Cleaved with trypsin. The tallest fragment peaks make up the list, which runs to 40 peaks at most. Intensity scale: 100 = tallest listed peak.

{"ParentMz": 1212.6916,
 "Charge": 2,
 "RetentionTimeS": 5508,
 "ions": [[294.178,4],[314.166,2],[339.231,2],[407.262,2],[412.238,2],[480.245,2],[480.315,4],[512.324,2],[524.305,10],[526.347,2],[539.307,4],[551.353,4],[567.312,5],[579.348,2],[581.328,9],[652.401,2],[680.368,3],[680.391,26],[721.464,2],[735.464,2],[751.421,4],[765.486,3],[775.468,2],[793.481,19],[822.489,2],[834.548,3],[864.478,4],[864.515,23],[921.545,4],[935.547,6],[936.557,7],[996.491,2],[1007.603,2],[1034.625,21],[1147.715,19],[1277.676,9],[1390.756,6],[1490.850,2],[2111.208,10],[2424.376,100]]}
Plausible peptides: unassigned